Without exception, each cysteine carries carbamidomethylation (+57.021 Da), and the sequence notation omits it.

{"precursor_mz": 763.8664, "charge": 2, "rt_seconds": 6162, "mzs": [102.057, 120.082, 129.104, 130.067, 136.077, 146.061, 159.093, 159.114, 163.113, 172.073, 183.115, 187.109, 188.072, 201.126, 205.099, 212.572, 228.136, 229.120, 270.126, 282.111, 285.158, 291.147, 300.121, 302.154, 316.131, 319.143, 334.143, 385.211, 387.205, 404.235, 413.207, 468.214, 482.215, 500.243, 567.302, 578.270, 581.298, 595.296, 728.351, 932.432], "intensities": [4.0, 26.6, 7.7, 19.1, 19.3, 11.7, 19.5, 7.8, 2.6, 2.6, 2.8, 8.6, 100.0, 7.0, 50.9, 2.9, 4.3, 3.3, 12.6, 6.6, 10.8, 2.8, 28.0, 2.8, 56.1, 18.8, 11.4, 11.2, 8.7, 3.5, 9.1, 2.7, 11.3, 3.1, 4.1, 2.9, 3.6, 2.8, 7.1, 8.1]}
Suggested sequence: INGFYPSDISVEW, highly likely
Molecular formula: C72H99N15O22
Precursor error: +6.1 ppm
Intensity explained: 59%
Backbone bonds with an ion: 5 of 12
Measured neutral mass: 1525.718 Da
Peptide ends: one end was not made by the enzyme
Order taken from the database: I1-N2, F4-Y5, P6-V11
Annotation:
316.131  y2-H2O
205.099  y1
300.121  internal PSD
120.082  immonium F
159.093  immonium W
136.077  immonium Y
319.143  internal NGF
334.143  y2
285.158  b3
413.207  internal PSDI
187.109  internal SV
159.114  internal SV-CO
201.126  internal IS
282.111  internal PSD-H2O
228.136  b2
567.302  a5
102.057  immonium E
229.120  internal DI
500.243  internal PSDIS
578.270  b5-NH3
595.296  b5
183.115  internal IS-H2O
172.073  internal NG

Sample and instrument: Sample from Oryctolagus sp. 'Rabbit_OD'. Recorded for this sample: material: purified SUMO-remnant antibody; treatment: cross-linked with NQTGG peptide (DSS). Digestion enzyme: chymotrypsin.